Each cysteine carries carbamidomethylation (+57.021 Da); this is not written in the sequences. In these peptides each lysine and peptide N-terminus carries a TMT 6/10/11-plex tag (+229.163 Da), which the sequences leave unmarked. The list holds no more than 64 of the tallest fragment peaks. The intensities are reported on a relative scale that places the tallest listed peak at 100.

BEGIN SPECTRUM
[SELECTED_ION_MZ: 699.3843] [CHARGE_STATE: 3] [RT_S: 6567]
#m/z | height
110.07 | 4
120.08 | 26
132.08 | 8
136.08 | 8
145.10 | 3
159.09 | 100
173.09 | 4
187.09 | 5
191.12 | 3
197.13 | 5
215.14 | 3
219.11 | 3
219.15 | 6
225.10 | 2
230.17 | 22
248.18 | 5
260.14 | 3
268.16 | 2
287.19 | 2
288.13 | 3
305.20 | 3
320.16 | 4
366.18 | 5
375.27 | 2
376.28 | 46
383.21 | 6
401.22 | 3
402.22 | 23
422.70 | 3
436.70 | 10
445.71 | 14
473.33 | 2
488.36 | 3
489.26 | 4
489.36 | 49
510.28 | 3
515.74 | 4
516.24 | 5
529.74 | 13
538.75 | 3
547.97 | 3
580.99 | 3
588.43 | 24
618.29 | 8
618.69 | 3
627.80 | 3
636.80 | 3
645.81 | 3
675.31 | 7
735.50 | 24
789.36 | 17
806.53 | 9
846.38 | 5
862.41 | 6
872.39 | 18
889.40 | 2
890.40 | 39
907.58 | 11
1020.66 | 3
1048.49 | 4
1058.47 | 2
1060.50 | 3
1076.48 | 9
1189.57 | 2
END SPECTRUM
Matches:
* GN(deam)SEGNTWLTAFVLK (very strong)
Formula: C90[13C]8H152N20[15N]2O28
Calculated mass: 2095.1356 Da
Precursor error: -2.1 ppm
Share of listed intensity explained: 78%
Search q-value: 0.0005
Source protein: Alpha-2-macroglobulin (A2M, Q7SIH1)
Protein positions: 1070-1084
Organism: Bos taurus
Precursor neutral mass: 2095.131 Da
Order not fixed by the main ion series: S3-E4
Peaks accounted for: 376.28 y1, 489.36 y2, 588.43 y3, 735.50 y4, 806.53 y5, 907.58 y6, 1020.66 y7, 287.19 b1, 402.22 b2, 618.29 b4, 675.31 b5, 789.36 b6, 890.40 b7, 1076.48 b8, 1189.57 b9, 872.39 b7-H2O, 1058.47 b8-H2O, 862.41 a7, 1048.49 a8, 145.10 TA-CO internal, 173.09 TA internal, 191.12 AF-CO internal, 197.13 LT-H2O internal, 215.14 LT internal, 219.11 AF internal, 260.14 TW-CO internal, 288.13 TW internal, 320.16 TAF internal, 383.21 TWL-H2O internal, 401.22 TWL internal, 120.08 F immonium, 159.09 W immonium, 230.17 whole tag

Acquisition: organism=Bos taurus. Sample details: material: serum. The enzyme used for digestion was trypsin. The instrument used was Q Exactive.